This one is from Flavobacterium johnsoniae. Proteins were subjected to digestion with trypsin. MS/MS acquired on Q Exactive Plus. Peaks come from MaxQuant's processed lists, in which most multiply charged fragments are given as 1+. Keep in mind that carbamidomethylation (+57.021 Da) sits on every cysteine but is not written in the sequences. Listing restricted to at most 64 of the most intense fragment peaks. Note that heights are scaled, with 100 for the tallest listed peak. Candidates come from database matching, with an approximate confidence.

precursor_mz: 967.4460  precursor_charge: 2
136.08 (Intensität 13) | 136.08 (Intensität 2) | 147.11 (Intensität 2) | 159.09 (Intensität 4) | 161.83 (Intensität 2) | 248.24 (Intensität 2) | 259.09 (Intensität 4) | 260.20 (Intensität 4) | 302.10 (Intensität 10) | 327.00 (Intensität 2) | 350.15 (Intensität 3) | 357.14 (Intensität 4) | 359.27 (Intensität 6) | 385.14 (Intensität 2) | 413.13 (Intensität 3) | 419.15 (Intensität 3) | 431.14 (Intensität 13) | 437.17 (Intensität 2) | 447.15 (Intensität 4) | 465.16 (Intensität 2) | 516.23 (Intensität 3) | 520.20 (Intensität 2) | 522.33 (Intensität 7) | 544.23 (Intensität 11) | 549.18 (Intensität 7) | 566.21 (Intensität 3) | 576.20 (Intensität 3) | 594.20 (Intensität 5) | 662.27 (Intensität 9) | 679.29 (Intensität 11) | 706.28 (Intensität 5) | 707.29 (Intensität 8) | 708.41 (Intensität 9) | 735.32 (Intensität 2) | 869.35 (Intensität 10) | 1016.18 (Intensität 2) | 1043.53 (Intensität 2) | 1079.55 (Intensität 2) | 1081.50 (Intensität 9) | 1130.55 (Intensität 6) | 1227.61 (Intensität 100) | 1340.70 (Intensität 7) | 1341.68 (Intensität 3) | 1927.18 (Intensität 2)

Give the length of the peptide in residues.
Its length is 16 residues.

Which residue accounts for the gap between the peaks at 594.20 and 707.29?
Observed 113.09, residue mass 113.08, matched to leucine or isoleucine (L/I).

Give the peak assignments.
| m/z | ion |
|---|---|
| 147.11 | y1 |
| 260.20 | y2 |
| 359.27 | y3 |
| 522.33 | y4 |
| 708.41 | y5 |
| 1130.55 | y9 |
| 1227.61 | y10 |
| 465.16 | b4 |
| 594.20 | b5 |
| 707.29 | b6 |
| 447.15 | b4-H2O |
| 576.20 | b5-H2O |
| 437.17 | a4 |
| 679.29 | a6 |
| 259.09 | internal EE |
| 302.10 | internal N(+0.98)GE |
| 350.15 | internal YW |
| 357.14 | internal PSGD |
| 431.14 | internal N(+0.98)GEE |
| 520.20 | internal PSGDY |
| 706.28 | internal PSGDYW |
| 136.08 | imm. Y |
| 159.09 | imm. W |

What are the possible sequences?
YN(+0.98)GEELPSGDYWYVLK
Conf.: 0.95

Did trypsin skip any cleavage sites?
No missed cleavages.

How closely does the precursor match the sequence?
The m/z should be 967.4464 in theory, so the error is -0.4 ppm.